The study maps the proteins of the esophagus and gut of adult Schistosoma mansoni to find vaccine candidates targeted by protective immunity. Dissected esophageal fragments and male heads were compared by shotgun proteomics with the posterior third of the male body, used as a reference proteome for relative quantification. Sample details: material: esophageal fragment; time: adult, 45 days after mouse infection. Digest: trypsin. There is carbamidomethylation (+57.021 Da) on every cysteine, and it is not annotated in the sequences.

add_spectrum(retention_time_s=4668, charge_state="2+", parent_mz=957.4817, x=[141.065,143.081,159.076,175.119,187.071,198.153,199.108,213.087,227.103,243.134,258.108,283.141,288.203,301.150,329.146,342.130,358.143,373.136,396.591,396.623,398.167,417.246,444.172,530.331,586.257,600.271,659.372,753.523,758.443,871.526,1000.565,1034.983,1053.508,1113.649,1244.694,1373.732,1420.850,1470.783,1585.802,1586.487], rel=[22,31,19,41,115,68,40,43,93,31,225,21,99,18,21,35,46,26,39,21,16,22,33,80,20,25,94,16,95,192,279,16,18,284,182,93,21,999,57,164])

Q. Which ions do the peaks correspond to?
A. y1 175.119 | y2 288.203 | y3 417.246 | y4 530.331 | y5 659.372 | y6 758.443 | y7 871.526 | y8 1000.565 | y9 1113.649 | y10 1244.694 | y11 1373.732 | y12 1470.783 | y13 1585.802 | b2 187.071 | b3 258.108 | b4 329.146 | b5 444.172 | a2 159.076 | a4 301.150 | internal-AA 143.081 | internal-PE-CO 199.108 | internal-DP 213.087 | internal-PE 227.103 | internal-LE 243.134 | internal-DPE 342.130 | internal-PEM 358.143 | internal-DAAD 373.136 | internal-PEMLE 600.271

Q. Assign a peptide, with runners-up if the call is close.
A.
1. ADAADPEMLELVELEIR (99%)

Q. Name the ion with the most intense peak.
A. m/z 1470.783: y12, the last 12 residues (PEMLELVELEIR), charge 1+.

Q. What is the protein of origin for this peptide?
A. Elongation factor Tu (G4V780), residues 173 to 189.

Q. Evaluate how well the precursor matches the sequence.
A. The calculated m/z equals 957.4799; accordingly, the error equals +1.9 ppm.